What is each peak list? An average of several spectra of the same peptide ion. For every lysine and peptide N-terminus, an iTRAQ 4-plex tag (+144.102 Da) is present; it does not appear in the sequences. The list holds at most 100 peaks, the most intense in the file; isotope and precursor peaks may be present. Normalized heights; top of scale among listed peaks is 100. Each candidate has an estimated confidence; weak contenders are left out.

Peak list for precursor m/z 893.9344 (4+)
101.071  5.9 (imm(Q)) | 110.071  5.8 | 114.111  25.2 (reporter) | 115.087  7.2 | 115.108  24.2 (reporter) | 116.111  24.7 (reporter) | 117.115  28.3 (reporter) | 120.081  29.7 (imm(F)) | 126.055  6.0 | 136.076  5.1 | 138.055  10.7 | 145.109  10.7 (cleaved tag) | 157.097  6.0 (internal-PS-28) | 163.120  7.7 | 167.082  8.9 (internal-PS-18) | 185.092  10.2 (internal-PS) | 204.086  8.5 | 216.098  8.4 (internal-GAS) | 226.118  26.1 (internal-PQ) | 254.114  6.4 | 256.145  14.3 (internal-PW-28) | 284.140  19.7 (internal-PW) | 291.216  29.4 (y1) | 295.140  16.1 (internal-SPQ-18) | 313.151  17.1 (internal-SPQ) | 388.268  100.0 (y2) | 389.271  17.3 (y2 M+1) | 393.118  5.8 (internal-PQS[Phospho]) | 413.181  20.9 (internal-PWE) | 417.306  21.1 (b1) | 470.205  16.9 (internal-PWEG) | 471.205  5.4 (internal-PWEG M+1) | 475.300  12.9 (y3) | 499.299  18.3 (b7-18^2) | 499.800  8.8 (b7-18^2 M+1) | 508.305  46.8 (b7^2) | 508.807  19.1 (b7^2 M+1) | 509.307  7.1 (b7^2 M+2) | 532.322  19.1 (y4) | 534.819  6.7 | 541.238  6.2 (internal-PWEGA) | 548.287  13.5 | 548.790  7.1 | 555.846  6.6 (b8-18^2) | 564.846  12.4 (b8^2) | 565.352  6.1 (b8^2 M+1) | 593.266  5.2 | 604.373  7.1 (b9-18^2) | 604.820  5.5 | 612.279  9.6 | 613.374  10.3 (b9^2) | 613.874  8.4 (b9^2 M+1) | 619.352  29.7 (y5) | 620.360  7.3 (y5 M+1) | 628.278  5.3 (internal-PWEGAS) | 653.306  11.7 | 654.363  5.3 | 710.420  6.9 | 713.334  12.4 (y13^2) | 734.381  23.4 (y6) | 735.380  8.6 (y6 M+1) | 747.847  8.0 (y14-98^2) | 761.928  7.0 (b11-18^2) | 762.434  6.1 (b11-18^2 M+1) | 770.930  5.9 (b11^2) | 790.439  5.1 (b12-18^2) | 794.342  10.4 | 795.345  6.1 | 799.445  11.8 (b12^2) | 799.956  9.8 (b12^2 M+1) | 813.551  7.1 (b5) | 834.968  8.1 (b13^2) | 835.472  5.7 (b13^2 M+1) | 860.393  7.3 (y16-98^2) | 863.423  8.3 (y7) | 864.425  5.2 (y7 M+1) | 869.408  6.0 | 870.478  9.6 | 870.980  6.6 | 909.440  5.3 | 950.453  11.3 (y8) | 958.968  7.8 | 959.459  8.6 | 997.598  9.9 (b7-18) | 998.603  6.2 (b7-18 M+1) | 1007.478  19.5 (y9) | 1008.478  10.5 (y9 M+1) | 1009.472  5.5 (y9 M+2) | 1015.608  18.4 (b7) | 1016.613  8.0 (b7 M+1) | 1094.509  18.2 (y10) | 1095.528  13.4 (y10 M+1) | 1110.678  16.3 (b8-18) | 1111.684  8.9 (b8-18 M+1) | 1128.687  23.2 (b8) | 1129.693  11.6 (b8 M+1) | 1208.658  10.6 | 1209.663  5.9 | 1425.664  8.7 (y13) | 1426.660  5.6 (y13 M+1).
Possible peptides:
1. KPSLVSDLPWEGASPQS[Phospho]PSFSGSEDSGSPK, probability 45%
2. KPSLVSDLPWEGAS[Phospho]PQSPSFSGSEDSGSPK, probability 40%
The peaks do not settle the modification site.
Protein: Beta-2-syntrophin (Sntb2, Q61235); Residues: 186-215; Protein's organism: Mus musculus

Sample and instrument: The specimen is from Mus musculus. Fragmentation was carried out by HCD.